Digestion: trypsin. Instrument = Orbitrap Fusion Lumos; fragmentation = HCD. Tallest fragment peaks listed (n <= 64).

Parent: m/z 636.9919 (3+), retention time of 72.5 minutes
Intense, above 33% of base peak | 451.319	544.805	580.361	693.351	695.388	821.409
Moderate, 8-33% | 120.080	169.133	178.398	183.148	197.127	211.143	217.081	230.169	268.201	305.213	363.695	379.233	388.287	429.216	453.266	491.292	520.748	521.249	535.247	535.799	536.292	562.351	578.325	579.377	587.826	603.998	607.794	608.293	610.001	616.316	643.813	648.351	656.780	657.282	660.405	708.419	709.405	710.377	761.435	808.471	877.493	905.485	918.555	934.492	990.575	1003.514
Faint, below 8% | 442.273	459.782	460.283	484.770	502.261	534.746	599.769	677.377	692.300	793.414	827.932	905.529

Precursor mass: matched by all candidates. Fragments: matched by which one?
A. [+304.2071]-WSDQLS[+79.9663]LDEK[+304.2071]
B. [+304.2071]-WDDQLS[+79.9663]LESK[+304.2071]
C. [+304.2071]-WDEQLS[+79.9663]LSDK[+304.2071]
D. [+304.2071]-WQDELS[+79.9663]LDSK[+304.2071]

Candidate A. The matched b and y ions number 9 for A, 2 for B, 2 for C and 2 for D.

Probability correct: 99%
Assignments:
cleaved tag 305.213
y1 451.319
b1 491.292
y2-H2O 562.351
b2 578.325
y2 580.361
y3-H2O 677.377
b3 693.351
y3 695.388
a4 793.414
y4 808.471
b4 821.409
y5-H3PO4 877.493
b5 934.492
y6-H3PO4 990.575
b6-H3PO4 1003.514